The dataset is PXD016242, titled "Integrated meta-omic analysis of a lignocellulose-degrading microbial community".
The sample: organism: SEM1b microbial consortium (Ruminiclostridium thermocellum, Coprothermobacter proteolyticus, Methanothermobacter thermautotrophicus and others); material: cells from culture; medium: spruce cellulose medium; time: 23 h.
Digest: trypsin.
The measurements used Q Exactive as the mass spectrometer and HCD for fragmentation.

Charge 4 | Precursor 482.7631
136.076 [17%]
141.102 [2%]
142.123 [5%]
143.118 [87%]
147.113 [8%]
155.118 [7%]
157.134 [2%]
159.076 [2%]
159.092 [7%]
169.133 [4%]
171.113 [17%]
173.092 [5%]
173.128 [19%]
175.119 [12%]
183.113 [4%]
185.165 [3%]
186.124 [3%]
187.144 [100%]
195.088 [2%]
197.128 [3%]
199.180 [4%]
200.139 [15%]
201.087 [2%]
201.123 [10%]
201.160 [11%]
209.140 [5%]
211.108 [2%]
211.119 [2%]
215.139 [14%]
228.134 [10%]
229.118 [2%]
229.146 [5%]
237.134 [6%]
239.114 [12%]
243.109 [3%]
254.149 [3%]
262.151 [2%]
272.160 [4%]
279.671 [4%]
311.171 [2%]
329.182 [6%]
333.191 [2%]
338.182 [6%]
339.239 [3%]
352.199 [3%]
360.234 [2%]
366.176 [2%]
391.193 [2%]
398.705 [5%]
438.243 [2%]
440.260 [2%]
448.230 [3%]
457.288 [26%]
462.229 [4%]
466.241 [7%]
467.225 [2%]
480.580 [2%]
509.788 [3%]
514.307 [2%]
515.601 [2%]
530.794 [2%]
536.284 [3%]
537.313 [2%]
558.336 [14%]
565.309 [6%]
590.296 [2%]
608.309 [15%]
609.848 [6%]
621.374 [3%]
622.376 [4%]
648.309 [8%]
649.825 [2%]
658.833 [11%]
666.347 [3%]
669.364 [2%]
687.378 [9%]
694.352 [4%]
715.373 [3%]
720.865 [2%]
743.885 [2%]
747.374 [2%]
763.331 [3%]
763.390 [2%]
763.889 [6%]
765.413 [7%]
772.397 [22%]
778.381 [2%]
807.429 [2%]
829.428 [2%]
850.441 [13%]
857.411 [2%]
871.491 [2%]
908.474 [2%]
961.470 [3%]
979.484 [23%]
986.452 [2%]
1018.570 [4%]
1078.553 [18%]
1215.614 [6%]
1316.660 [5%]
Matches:
#1 GITINITHVEYETPK(+57.02)R | 90%
Elemental formula: C85H138N24O27
Matched intensity: 73%
Bonds covered: 14 of 15
Protein match: Elongation factor Tu (tuf, B5Y989)
Organism: Coprothermobacter proteolyticus
Residues the ladder does not order: G1-I2
Annotated peaks: [(136.076, "imm Y"), (143.118, "a2"), (171.113, "b2"), (175.119, "y1"), (187.144, "internal-IT-CO"), (197.128, "internal-IT-H2O"), (200.139, "internal-IN-CO"), (201.123, "internal-VE-CO"), (209.140, "internal-HV-CO"), (211.108, "internal-VE-H2O"), (211.119, "internal-TH-CO"), (215.139, "internal-IT"), (228.134, "internal-IN"), (229.118, "internal-VE"), (229.146, "y3 2+"), (237.134, "internal-HV"), (239.114, "internal-TH"), (254.149, "b3-H2O"), (272.160, "b3"), (279.671, "y4 2+"), (311.171, "internal-TIN-H2O"), (329.182, "internal-TIN"), (338.182, "internal-THV"), (352.199, "internal-ITH"), (360.234, "y2"), (366.176, "internal-HVE"), (440.260, "y3-NH3"), (457.288, "y3"), (466.241, "internal-NITH"), (467.225, "internal-THVE"), (530.794, "b10-H2O 2+"), (558.336, "y4"), (608.309, "y9 2+"), (649.825, "y10-H2O 2+"), (658.833, "y10 2+"), (669.364, "y5-H2O"), (687.378, "y5"), (715.373, "y11 2+"), (763.390, "y12-H2O 2+"), (763.889, "y12-NH3 2+"), (772.397, "y12 2+"), (850.441, "y6"), (961.470, "y7-H2O"), (979.484, "y7"), (1078.553, "y8"), (1215.614, "y9"), (1316.660, "y10")]